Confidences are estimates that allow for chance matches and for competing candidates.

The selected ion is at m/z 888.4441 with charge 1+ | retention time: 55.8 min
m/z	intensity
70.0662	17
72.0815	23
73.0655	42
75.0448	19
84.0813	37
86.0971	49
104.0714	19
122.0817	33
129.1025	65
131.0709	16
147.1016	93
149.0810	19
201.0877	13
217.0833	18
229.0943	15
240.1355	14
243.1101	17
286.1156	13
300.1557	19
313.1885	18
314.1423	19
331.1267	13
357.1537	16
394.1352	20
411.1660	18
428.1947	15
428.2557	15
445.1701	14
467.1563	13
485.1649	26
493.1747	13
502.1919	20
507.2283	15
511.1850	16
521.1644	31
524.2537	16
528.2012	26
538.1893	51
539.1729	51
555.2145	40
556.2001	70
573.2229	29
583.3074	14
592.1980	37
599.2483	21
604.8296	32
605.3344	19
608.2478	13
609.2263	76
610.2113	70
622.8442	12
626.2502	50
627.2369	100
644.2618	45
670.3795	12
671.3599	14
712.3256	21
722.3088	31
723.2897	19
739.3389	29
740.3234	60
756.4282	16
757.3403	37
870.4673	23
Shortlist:
  SENNGAALL (prob. 99%)
Modifications: none; Error: +2.2 ppm; Bond coverage: 5 of 8; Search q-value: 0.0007; Organism: Homo sapiens; Order taken from the database: S1-E2
Explained peaks: 86.0971 imm(L/I), 217.0833 b2, 243.1101 int. NGA, 286.1156 int. NNG, 313.1885 int. GAAL, 331.1267 b3, 357.1537 int. NNGA, 445.1701 b4, 485.1649 b5-NH3, 502.1919 b5, 555.2145 b6-H2O, 556.2001 b6-NH3, 626.2502 b7-H2O, 627.2369 b7-NH3, 644.2618 b7, 739.3389 b8-H2O, 740.3234 b8-NH3

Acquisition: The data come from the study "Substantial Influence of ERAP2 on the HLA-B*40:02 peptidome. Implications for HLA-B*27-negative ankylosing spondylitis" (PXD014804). The sample material stems from Homo sapiens. Sample details: strain: HMy2.C1R transfected with HLA-B*40:02; material: B lymphoblastoid cells; extract: HLA class I-bound peptides (W6/32 immunoaffinity, acid elution). Measurement was carried out with no protease digestion. Spectra from Q Exactive, fragmentation method HCD.